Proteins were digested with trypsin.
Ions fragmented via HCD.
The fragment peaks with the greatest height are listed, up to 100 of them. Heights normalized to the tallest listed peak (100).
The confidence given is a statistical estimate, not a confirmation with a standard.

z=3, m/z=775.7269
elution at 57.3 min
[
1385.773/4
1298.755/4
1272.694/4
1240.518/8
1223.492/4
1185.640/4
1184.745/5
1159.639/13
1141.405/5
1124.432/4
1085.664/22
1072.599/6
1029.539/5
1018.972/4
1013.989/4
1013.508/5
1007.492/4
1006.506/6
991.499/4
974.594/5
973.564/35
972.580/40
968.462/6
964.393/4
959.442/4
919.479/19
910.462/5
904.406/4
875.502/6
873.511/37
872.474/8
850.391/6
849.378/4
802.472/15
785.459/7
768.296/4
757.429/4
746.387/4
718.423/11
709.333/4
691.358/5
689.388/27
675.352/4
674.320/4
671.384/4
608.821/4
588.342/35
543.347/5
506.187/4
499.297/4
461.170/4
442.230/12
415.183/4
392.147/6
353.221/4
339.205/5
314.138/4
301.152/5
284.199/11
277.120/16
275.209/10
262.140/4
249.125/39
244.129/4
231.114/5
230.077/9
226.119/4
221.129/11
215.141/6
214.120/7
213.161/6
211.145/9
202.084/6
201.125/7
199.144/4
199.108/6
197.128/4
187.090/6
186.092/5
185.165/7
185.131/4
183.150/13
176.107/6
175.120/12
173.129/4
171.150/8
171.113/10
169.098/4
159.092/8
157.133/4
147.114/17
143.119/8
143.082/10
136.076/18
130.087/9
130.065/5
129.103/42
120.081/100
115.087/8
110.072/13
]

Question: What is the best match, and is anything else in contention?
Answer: FEDNFDATSNVIVAITPTDKK - 0.99

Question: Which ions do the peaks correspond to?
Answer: 147.11 (y(1)), 275.21 (y(2)), 588.34 (y(5)), 689.39 (y(6)), 802.47 (y(7)), 873.51 (y(8)), 972.58 (y(9)), 1085.66 (y(10)), 1184.75 (y(11)), 277.12 (b(2)), 392.15 (b(3)), 506.19 (b(4)), 768.30 (b(6)), 1240.52 (b(11)), 129.10 (y(1)-H2O), 130.09 (y(1)-NH3), 671.38 (y(6)-H2O), 1124.43 (b(10)-NH3), 1223.49 (b(11)-NH3), 249.13 (a(2)), 143.12 (internal VA-CO), 157.13 (internal AI-CO), 171.11 (internal VA), 185.13 (internal AI), 185.17 (internal VI-CO), 197.13 (internal IT-H2O), 199.11 (internal TP), 202.08 (internal SN), 213.16 (internal VI), 214.12 (internal NV), 215.14 (internal IT), 230.08 (internal DN), 244.13 (internal DK), 284.20 (internal IVA), 301.15 (internal SNV), 314.14 (internal PTD), 415.18 (internal TPTD), 442.23 (internal PTDK), 120.08 (immonium F)

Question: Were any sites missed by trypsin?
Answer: The number of missed sites is 1: after K20.

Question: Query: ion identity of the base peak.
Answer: At m/z 120.081: immonium F, corresponding to the immonium ion of phenylalanine.

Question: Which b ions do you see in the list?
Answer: b2, b3, b4, b6 and b11.

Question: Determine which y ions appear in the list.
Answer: y1, y2, y5, y6, y7, y8, y9, y10 and y11.